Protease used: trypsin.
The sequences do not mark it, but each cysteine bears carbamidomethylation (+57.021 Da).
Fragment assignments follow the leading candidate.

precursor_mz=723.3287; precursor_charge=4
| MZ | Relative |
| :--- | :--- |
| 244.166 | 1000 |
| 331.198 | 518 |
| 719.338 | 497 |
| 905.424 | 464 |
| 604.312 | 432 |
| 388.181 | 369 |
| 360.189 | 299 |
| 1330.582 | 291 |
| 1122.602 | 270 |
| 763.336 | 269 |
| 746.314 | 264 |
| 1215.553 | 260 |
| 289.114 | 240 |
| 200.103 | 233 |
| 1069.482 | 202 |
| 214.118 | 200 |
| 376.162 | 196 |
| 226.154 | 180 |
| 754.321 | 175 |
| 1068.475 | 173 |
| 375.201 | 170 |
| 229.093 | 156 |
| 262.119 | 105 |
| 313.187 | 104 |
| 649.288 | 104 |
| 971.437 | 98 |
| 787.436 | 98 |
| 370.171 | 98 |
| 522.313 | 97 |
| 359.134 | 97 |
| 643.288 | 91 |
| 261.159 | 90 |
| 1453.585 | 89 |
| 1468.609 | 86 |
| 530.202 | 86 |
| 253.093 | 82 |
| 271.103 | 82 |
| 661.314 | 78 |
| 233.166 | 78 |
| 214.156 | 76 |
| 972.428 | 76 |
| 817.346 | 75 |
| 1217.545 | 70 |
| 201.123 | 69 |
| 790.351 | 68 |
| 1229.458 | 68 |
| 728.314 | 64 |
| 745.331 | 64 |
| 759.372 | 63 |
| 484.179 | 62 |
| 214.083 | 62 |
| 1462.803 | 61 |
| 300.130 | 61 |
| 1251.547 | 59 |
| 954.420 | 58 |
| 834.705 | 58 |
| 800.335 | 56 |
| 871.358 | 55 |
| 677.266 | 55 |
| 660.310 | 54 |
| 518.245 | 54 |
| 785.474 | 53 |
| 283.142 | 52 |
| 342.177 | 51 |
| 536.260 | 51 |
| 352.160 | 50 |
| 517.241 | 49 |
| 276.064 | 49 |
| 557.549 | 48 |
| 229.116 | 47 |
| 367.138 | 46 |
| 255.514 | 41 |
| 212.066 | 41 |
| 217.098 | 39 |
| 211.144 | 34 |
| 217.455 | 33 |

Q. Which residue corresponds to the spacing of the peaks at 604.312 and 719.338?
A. The gap comes to 115.026. The residue that fits is aspartate (D), residue mass 115.027.

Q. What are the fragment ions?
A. 244.17 y2 +PK, 331.20 y3 +S, 604.31 y5 +CL, 719.34 y6 +D, 1068.48 y8 +YW, 1215.55 y9 +F, 1330.58 y10 +D, 289.11 b4, 388.18 b5 +V, 649.29 b7 +FN, 763.34 b8 +N, 905.42 b10 +AA, 226.15 y2-H2O, 313.19 y3-H2O, 214.08 b3-H2O, 271.10 b4-H2O, 370.17 b5-H2O, 517.24 b6-H2O, 745.33 b8-H2O, 746.31 b8-NH3, 817.35 b9-NH3, 360.19 a5, 200.10 int. AQ, 201.12 int. LS, 214.12 int. GGV, 229.09 int. NN, 253.09 int. HD, 262.12 int. FN, 276.06 int. DC, 300.13 int. NNA, 367.14 int. NHD, 376.16 int. FNN, 530.20 int. YNHD, 1069.48 y8 isotope

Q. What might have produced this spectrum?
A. SSGGVFNNAAQIYNHDFYWDCLSPK
Conf.: 99%